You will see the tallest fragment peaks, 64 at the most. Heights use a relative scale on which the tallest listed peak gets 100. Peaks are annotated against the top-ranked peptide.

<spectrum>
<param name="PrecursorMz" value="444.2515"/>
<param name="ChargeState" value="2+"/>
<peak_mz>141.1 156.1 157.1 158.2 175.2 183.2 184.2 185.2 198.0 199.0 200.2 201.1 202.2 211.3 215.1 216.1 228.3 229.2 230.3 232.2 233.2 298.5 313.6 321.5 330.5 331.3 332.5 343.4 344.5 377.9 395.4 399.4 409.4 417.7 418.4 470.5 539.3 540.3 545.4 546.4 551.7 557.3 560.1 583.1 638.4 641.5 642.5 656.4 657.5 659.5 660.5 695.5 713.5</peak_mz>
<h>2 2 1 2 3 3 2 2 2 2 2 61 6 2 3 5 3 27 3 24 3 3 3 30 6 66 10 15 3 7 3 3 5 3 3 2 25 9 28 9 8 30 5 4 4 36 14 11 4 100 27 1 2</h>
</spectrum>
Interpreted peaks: 175.2 (y1 +R) | 232.2 (y2 +G) | 331.3 (y3 +V) | 545.4 (y5 +TL) | 659.5 (y6 +N) | 229.2 (b2 +DI) | 343.4 (b3 +N) | 557.3 (b5 +TL) | 656.4 (b6 +V) | 158.2 (y1-NH3) | 215.1 (y2-NH3) | 321.5 (y6-H2O++) | 539.3 (b5-H2O) | 638.4 (b6-H2O) | 201.1 (a2) | 546.4 (y5 iso1) | 657.5 (b6 iso1) | 660.5 (y6 iso1)
Leading candidate: DINTLVGR
Reliability: 99%
PTMs: none
Elemental formula: C37H66N12O13
Monoisotopic mass: 886.4872 Da
Matched intensity: 74%
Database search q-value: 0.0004
Residues whose order the peaks leave open: D1-I2, T4-L5

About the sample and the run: Cleaved with trypsin. Measurements were performed with LTQ Orbitrap Velos as the instrument. Fragment m/z values are accurate only to about 0.5.